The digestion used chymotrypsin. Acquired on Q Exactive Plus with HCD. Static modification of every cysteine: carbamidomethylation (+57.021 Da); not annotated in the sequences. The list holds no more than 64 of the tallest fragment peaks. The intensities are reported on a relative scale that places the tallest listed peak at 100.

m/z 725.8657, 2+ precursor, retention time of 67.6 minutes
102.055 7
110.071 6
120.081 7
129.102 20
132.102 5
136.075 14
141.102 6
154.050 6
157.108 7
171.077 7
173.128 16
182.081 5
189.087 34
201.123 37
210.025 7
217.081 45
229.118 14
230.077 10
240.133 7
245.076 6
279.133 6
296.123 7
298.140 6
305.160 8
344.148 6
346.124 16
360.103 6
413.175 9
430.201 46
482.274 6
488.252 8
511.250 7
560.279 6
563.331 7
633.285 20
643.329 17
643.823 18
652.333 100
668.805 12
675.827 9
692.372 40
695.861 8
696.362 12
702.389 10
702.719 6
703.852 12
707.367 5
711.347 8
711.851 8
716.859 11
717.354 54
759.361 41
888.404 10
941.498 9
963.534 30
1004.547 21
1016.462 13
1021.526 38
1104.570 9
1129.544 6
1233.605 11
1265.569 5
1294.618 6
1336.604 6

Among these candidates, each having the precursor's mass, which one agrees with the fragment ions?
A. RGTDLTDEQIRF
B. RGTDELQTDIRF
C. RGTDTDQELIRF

Which one? A, RGTDLTDEQIRF. Matches among the b and y ions: 10 for A, 6 for B and 6 for C.

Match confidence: 0.99
Annotation: immonium E = 102.055 | immonium F = 120.081 | y(2)-NH3 = 305.160 | int TDE = 346.124 | b(4)-NH3 = 413.175 | b(4) = 430.201 | y(4) = 563.331 | b(11)(2+) = 643.329 | y(5) = 692.372 | prec-H2O(2+) = 716.859 | prec-NH3(2+) = 717.354 | b(7) = 759.361 | b(8) = 888.404 | b(9) = 1016.462 | y(8) = 1021.526 | b(10) = 1129.544 | y(11) = 1294.618